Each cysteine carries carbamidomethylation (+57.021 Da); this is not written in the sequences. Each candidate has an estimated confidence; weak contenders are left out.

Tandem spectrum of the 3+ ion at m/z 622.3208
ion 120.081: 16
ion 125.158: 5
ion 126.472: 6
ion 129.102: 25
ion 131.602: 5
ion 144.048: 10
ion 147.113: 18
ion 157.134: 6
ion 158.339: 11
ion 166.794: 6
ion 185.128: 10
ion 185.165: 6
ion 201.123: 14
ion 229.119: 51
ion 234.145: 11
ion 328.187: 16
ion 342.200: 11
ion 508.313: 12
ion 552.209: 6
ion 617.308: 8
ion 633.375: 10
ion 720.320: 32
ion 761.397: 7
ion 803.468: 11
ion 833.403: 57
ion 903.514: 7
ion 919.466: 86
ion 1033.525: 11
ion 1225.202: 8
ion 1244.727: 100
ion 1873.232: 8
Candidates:
#1 M[Oxidation]KDIDTLISNNALWSK	0.90
Modifications: oxidation on M1
Monoisotopic mass: 1863.9400 Da
Precursor error: +0.3 ppm
Intensity explained: 41%
Bond coverage: 6 of 15
Organism: Escherichia coli
Measured neutral mass: 1863.941 Da
Labelled peaks: y1 +K (147.113); y2 +S (234.145); y8 (919.466); b6 (720.320); b7 +L (833.403); b9 +IS (1033.525); y1-H2O (129.102)

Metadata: Sample from Escherichia coli. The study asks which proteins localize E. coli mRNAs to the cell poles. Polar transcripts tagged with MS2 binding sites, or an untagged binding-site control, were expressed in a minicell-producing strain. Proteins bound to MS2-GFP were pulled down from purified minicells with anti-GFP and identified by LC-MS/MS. Sample details: strain: chi1488 (minicell-producing); material: minicells (cell poles); extract: anti-GFP pull-down of MS2-GFP-bound RNA, on-bead tryptic digest. Proteolytic enzyme: trypsin. Acquisition was done on Q Exactive Plus. The software merged each recognised isotope cluster into one peak at charge 1.